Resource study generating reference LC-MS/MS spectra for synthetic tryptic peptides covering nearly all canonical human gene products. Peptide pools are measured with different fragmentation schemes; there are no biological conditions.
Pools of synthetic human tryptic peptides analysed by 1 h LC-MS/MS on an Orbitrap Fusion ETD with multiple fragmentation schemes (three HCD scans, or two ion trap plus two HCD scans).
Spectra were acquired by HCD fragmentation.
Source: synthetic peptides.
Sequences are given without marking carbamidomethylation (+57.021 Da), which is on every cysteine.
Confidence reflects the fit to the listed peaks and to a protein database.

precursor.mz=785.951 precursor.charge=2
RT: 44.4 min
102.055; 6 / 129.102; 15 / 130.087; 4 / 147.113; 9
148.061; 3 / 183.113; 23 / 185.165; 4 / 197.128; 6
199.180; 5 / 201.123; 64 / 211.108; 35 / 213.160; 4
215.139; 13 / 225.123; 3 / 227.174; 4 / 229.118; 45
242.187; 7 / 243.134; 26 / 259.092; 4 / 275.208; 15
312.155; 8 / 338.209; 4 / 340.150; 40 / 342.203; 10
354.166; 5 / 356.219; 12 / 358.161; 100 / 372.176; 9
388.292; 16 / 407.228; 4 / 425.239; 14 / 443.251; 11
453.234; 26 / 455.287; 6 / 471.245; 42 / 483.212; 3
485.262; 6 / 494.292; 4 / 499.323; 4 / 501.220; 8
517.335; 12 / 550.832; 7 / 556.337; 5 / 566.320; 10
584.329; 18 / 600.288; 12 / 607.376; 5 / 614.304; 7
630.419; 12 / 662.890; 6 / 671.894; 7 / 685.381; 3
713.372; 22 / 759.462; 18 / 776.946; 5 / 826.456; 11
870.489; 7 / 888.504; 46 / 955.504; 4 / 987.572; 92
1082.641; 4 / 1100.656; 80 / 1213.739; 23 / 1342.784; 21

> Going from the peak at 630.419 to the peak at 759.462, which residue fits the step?
The gap equals 129.043 and corresponds to glutamate (E), which has a residue mass of 129.043.

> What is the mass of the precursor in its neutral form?
Applying (m/z − 1.00728) × 2 yields 1569.887 Da.

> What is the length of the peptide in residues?
Peptide length = 13 residues.

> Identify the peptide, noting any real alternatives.
EVEIIVEELELKK, probability 99%

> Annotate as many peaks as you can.
b3: 358.161
y8: 987.572
y9: 1100.656
a2: 201.123
y7: 888.504
b2: 229.118
b4: 471.245
b3-H2O: 340.150
b2-H2O: 211.108
EI internal: 243.134
b4-H2O: 453.234
y10: 1213.739
y11: 1342.784
b5: 584.329
y6: 759.462
y3: 388.292
y2: 275.208
y1-H2O: 129.102
EI-CO internal: 215.139
y5: 630.419
y4: 517.335
EII internal: 356.219
a4: 443.251
VEI internal: 342.203
b5-H2O: 566.320
EEL internal: 372.176
y1: 147.113
EELE internal: 501.220
LK internal: 242.187
y11++: 671.894
y7-H2O: 870.489
y9++: 550.832
VEII internal: 455.287
ELEL internal: 485.262
y11-H2O++: 662.890
a1: 102.055
p-H2O++: 776.946
II-CO internal: 199.180
EEL-H2O internal: 354.166
a5: 556.337
y10++: 607.376
II internal: 227.174
y1-NH3: 130.087
y8++: 494.292
IV internal: 213.160
IV-CO internal: 185.165
EII-H2O internal: 338.209
y4-H2O: 499.323
EE internal: 259.092
y9-H2O: 1082.641
EI-H2O internal: 225.123

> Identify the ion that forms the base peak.
Ion b3 is the peak at m/z 358.161: the first 3 residues (EVE), charge 1+.